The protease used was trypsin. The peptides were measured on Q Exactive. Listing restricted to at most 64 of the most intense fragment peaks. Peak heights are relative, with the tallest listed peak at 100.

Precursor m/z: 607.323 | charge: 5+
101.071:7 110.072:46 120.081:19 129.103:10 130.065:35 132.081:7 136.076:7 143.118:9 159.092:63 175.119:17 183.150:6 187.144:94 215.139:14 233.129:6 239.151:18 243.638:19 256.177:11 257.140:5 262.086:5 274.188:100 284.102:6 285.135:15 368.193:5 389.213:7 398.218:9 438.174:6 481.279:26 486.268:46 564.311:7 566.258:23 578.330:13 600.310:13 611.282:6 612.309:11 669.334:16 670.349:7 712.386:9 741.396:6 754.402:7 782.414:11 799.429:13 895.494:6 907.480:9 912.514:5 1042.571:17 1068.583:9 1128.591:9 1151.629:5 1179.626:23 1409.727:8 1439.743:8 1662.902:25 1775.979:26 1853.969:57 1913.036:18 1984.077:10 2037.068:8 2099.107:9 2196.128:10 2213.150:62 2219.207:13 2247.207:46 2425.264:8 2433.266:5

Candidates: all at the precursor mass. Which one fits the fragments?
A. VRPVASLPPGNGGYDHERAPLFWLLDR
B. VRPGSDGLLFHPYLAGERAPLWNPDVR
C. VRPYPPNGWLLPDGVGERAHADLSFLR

Chosen: B (VRPGSDGLLFHPYLAGERAPLWNPDVR). b and y ions matched: 2 for A, 19 for B and 2 for C.

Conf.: confident, 99%
Fragment annotation: 110.072 = imm. H, 120.081 = imm. F, 136.076 = imm. Y, 159.092 = imm. W, 175.119 = y1, 239.151 = b2-NH3, 243.638 = y4²⁺, 256.177 = b2, 257.140 = internal FH-CO, 274.188 = y2, 285.135 = internal FH, 389.213 = y3, 398.218 = internal LFH, 486.268 = y4, 600.310 = y5, 612.309 = b6, 669.334 = b7, 782.414 = b8, 895.494 = b9, 1042.571 = b10, 1151.629 = a11, 1179.626 = b11, 1409.727 = y12, 1439.743 = b13, 1853.969 = y16, 2037.068 = b19, 2219.207 = a21, 2247.207 = b21, 2433.266 = b22